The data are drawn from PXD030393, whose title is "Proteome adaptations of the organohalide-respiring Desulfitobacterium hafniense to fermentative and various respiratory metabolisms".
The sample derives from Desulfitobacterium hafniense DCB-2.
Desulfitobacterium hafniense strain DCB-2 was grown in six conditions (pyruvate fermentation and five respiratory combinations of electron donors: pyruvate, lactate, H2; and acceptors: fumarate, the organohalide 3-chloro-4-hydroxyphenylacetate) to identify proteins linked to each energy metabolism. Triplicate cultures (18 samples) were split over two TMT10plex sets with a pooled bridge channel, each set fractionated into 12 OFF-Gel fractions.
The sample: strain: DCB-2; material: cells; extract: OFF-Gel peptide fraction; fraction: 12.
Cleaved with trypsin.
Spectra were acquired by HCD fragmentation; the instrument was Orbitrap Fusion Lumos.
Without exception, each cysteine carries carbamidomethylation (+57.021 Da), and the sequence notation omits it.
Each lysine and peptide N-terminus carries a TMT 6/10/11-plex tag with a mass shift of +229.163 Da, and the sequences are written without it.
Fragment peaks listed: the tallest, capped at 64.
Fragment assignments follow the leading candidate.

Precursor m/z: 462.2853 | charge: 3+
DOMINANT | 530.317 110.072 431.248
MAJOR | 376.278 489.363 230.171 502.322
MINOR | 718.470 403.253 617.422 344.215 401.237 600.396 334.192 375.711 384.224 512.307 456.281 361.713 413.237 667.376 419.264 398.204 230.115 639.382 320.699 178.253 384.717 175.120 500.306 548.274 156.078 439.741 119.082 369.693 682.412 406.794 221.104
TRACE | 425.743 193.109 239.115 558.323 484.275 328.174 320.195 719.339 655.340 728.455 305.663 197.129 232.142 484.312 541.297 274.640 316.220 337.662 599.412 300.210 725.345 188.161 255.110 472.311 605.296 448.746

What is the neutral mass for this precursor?
Multiplying (m/z − 1.00728) by 3 gives a neutral mass of 1383.834 Da.

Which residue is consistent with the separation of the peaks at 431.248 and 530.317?
Peak-to-peak difference 99.069; matches valine (V), residue mass 99.068.

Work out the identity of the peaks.
y1 +K (376.278) | y2 +L (489.363) | y3 +Q (617.422) | y4 +T (718.470) | b1 +N (344.215) | b2 +S (431.248) | b3 +V (530.317) | b4 +H (667.376) | b4++ (334.192) | b5++ +T (384.717) | b6++ +Q (448.746) | y3-H2O (599.412) | y3-NH3 (600.396) | y5-H2O++ (419.264) | b2-H2O (413.237) | b3-H2O (512.307) | b5-H2O++ (375.711) | b6-H2O++ (439.741) | a1 (316.220) | a2 (403.253) | a3 (502.322) | a4 (639.382) | precursor-H2O+++ (456.281) | int HT-H2O (221.104) | int TQ (230.115) | int HT (239.115) | immonium H (110.072) | tag ion (230.171)

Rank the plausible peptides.
NSVHTQLK
Confidence in the match: very strong, 99%

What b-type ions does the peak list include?
b1, b2, b3, b4, b5 and b6.

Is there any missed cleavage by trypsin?
No missed sites.

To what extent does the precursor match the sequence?
Calculated m/z: 462.2819; error: +7.3 ppm.